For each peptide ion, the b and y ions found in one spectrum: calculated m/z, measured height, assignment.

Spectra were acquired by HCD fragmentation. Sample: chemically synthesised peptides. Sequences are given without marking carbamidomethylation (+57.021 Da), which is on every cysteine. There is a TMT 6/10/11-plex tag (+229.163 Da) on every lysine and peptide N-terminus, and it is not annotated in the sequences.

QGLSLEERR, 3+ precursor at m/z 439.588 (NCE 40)
166.11 : 34.0 (y2++)
175.12 : 81.0 (y1)
230.63 : 34.0 (y3++)
295.16 : 3.0 (y4++)
331.22 : 8.0 (y2)
351.70 : 4.0 (y5++)
358.23 : 41.0 (b1)
395.21 : 6.0 (y6++)
415.25 : 100.0 (b2)
451.76 : 2.0 (y7++)
460.26 : 6.0 (y3)
480.27 : 9.0 (y8++)
528.33 : 40.0 (b3)
571.82 : 4.0 (b8++)
589.31 : 5.0 (y4)
615.37 : 36.0 (b4)
702.39 : 3.0 (y5)
728.45 : 6.0 (b5)
789.42 : 5.0 (y6)
857.49 : 6.0 (b6)
959.53 : 4.0 (y8)
986.54 : 3.0 (b7)

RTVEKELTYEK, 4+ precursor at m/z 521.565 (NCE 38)
193.64 : 5.0 (b1++)
244.16 : 9.0 (b2++)
334.69 : 6.0 (y3++)
358.22 : 16.0 (b4++)
376.28 : 74.0 (y1)
385.22 : 2.0 (y4++)
401.25 : 83.0 (b6+++)
438.94 : 26.0 (b7+++)
472.63 : 38.0 (b8+++)
505.32 : 100.0 (y2)
526.98 : 18.0 (b9+++)
536.85 : 4.0 (b5++)
569.99 : 20.0 (b10+++)
601.37 : 28.0 (b6++)
657.91 : 18.0 (b7++)
668.38 : 67.0 (y3)
684.91 : 8.0 (y7++)
708.43 : 17.0 (b8++)
715.43 : 4.0 (b4)
749.43 : 2.0 (y8++)
769.43 : 30.0 (y4)
789.97 : 5.0 (b9++)
798.97 : 4.0 (y9++)
849.49 : 2.0 (y10++)
854.49 : 7.0 (b10++)
882.51 : 13.0 (y5)
1011.56 : 2.0 (y6)

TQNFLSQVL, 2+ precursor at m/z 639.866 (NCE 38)
132.10 : 5.0 (y1)
231.17 : 13.0 (y2)
331.22 : 7.0 (b1)
459.28 : 19.0 (b2)
573.32 : 96.0 (b3)
720.39 : 100.0 (b4)
833.47 : 34.0 (b5)
920.50 : 21.0 (b6)
1048.56 : 19.0 (b7)

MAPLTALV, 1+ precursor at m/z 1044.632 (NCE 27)
361.21 : 25.0 (b1)
403.26 : 2.0 (y4)
432.25 : 100.0 (b2)
529.30 : 6.0 (b3)
613.39 : 33.0 (y6)
642.38 : 43.0 (b4)
684.43 : 18.0 (y7)
743.43 : 53.0 (b5)
814.47 : 83.0 (b6)
927.55 : 92.0 (b7)

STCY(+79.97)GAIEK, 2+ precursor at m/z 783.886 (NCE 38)
317.20 : 48.0 (b1)
376.28 : 100.0 (y1)
418.25 : 29.0 (b2)
505.32 : 74.0 (y2)
578.28 : 23.0 (b3)
618.40 : 30.0 (y3)
689.44 : 13.0 (y4)
746.46 : 37.0 (y5)
821.31 : 10.0 (b4)
878.33 : 15.0 (b5)
949.37 : 31.0 (b6)
989.49 : 10.0 (y6)
1062.45 : 25.0 (b7)
1149.52 : 11.0 (y7)
1191.50 : 26.0 (b8)
1250.57 : 12.0 (y8)